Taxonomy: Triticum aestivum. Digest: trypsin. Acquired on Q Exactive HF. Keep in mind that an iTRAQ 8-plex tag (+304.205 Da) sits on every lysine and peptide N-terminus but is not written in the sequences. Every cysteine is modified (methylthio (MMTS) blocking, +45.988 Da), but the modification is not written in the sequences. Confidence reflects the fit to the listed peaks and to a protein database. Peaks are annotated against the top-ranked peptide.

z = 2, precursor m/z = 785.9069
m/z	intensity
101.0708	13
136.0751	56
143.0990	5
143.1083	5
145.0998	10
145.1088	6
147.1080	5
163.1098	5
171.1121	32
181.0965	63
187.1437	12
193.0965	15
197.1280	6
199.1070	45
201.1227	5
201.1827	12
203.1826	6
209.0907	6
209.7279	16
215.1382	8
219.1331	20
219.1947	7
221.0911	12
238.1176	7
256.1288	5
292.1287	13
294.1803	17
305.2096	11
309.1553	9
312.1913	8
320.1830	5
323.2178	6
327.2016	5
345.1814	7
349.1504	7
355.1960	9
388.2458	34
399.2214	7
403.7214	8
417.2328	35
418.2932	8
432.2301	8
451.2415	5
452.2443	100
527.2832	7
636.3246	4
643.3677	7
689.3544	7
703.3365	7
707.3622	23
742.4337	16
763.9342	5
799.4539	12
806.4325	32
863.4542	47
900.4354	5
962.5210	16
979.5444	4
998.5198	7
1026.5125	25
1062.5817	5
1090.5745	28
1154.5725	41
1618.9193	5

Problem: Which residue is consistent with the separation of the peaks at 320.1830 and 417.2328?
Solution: Subtraction gives 97.0498, which matches the residue mass of proline (P) (97.0528).

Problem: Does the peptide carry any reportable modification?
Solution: Yes, modified as follows: oxidation on M1.

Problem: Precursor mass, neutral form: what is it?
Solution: By the relation M = (m/z − 1.00728) × 2, M is 1569.799 Da.

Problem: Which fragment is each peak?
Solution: 219.1331 is y2 +LS, 320.1830 is y3 +T, 417.2328 is y4 +P, 452.2443 is b1 +M[Oxidation], 636.3246 is b3 +PS, 707.3622 is b4 +A, 806.4325 is b5 +V, 863.4542 is b6 +G, 1026.5125 is b7 +Y, 1154.5725 is b8 +Q, 201.1227 is y2-H2O, 399.2214 is y4-H2O, 527.2832 is y5-H2O, 643.3677 is b4-CH4SO, 689.3544 is b4-H2O, 742.4337 is b5-CH4SO, 799.4539 is b6-CH4SO, 962.5210 is b7-CH4SO, 1090.5745 is b8-CH4SO, 998.5198 is a7, 171.1121 is int AV, 181.0965 is int PT-H2O, 187.1437 is int TL-CO, 193.0965 is int GY-CO, 197.1280 is int TL-H2O, 199.1070 is int PT, 215.1382 is int TL, 221.0911 is int GY, 238.1176 is int PSA-H2O, 256.1288 is int PSA, 292.1287 is int YQ, 294.1803 is int PTL-H2O, 312.1913 is int PTL, 349.1504 is int GYQ, 355.1960 is int PSAV, 101.0708 is Q immonium, 136.0751 is Y immonium, 305.2096 is cleaved tag

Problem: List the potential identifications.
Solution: {"M[Oxidation]PSAVGYQPTLS": "99%"}